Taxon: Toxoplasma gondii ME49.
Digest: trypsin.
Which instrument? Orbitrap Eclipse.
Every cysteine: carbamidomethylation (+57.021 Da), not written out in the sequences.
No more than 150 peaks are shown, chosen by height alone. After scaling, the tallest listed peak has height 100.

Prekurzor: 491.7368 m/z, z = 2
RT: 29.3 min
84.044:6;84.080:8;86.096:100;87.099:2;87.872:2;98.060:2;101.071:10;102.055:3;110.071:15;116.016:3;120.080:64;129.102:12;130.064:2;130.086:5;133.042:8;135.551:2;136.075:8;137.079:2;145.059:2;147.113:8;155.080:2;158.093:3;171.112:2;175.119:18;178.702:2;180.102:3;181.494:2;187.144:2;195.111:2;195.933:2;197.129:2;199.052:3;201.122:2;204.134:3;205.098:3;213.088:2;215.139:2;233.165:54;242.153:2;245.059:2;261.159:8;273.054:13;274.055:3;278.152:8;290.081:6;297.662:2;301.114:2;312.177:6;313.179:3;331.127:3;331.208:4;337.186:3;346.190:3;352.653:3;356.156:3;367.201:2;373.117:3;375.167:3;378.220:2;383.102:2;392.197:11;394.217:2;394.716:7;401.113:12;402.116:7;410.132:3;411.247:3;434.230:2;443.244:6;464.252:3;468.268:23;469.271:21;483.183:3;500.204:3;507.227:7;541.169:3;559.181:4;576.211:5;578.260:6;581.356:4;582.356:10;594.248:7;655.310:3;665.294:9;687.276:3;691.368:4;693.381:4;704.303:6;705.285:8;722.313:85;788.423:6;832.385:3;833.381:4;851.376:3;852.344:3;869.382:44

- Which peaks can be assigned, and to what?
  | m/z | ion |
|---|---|
| 147.113 | y1 +K |
| 278.152 | y2 +M |
| 392.197 | y3 +N |
| 507.227 | y4 +D |
| 578.260 | y5 +A |
| 665.294 | y6 +S |
| 722.313 | y7 +G |
| 869.382 | y8 +F |
| 261.159 | b2 +IF |
| 129.102 | y1-H2O |
| 130.086 | y1-NH3 |
| 375.167 | y3-NH3 |
| 704.303 | y7-H2O |
| 705.285 | y7-NH3 |
| 352.653 | y7-H2O^2 |
| 851.376 | y8-H2O |
| 233.165 | a2 |
| 145.059 | int. GS |
| 205.098 | int. FG |
| 301.114 | int. ADN |
| 331.127 | int. GSAD |
| 84.080 | K-NH3 immonium |
| 86.096 | L/I immonium |
| 120.080 | F immonium |
| 87.099 | L/I immonium+i |

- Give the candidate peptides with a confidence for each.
  1. IFGSADNMK [99%]

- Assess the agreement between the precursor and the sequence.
  We calculate m/z 491.7368, so the error is +0.1 ppm.